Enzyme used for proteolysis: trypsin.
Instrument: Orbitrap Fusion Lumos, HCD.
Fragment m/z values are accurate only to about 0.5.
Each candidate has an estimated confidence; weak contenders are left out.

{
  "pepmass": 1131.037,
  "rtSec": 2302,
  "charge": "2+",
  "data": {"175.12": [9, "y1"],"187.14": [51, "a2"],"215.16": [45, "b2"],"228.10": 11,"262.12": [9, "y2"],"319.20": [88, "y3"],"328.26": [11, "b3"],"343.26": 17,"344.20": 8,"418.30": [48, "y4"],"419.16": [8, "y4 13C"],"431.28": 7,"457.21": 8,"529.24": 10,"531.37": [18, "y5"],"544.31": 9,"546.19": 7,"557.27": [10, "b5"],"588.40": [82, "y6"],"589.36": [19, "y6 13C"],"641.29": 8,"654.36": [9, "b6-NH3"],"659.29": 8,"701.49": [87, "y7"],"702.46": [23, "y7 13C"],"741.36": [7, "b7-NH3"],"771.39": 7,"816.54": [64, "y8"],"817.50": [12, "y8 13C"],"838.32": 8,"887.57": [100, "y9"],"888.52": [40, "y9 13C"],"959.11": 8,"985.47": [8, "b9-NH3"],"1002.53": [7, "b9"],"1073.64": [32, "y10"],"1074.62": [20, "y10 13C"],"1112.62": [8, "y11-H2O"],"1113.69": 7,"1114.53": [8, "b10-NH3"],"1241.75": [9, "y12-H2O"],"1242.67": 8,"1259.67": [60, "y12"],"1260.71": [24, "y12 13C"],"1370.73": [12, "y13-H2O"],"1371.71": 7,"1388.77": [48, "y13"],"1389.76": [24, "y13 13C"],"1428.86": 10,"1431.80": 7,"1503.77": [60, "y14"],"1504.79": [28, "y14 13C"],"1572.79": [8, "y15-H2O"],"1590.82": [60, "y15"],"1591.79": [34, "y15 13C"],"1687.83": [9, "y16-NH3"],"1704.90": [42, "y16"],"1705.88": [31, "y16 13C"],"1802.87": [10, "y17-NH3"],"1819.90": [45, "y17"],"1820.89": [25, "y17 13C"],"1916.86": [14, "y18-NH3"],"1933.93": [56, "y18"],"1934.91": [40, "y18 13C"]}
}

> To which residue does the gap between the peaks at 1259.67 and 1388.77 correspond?
Gap of 129.10 observed, consistent with residue mass 129.04 for glutamate (E).

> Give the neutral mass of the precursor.
Neutral mass: 2260.059 Da; formula: (m/z − 1.00728) × 2.

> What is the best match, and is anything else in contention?
1. TIINDNSDEEGWADLGLVGSR (99%)

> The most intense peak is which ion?
Assignment for m/z 887.57: y9, i.e. the last 9 residues (ADLGLVGSR), charge 1+.

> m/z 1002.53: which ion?
Identity of m/z 1002.53: b9 - the first 9 residues (TIINDNSDE), charge 1+.

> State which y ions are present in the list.
y1, y2, y3, y4, y5, y6, y7, y8, y9, y10, y12, y13, y14, y15, y16, y17 and y18.

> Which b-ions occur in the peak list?
b2, b3, b5 and b9.